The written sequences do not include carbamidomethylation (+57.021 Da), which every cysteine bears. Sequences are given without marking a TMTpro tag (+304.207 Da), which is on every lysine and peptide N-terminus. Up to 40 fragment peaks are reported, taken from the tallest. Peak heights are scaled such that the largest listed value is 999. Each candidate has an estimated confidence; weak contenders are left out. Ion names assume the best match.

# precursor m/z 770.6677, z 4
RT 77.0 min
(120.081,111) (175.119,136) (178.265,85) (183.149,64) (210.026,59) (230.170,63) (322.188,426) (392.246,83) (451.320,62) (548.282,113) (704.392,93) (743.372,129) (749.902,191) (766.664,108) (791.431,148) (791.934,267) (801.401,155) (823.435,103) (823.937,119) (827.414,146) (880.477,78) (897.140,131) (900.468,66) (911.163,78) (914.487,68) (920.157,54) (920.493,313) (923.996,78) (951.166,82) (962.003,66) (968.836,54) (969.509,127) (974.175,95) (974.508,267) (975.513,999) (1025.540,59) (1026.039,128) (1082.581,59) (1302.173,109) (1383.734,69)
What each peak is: y1 (175.119), y2 (322.188), y4 (548.282), y14^2+ (791.431), b1 (392.246), b4 (704.392), b11^2+ (749.902), b12^2+ (823.435), b16^2+ (1025.540), b23^3+ (920.157), y7-NH3 (801.401), y8-NH3 (900.468), b14-H2O^2+ (914.487), immonium F (120.081), y14^2+ M+1 (791.934), b12^2+ M+1 (823.937), b16^2+ M+1 (1026.039)
Proposed sequence: SPTNLANRQPDFISFGLVGGRPEFR
Est. probability: 90%
Elemental formula: C132[13C]7H216N38[15N]2O39
Monoisotopic mass: 3078.6324 Da
Error: +3.0 ppm
Intensity explained: 41%
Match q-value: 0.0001
Protein: Basement membrane-specific heparan sulfate proteoglycan core protein (Hspg2, Q05793)
Position in protein: 3030-3054
Order not fixed by the main ion series: P2-N4, L5-D11, I13-G16, L17-R21, P22-E23

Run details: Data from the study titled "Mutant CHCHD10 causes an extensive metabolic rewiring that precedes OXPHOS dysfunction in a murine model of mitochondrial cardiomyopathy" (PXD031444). The sample was obtained from Mus musculus. The sample: material: heart. The digestion used trypsin. Instrument: Orbitrap Fusion Lumos, HCD.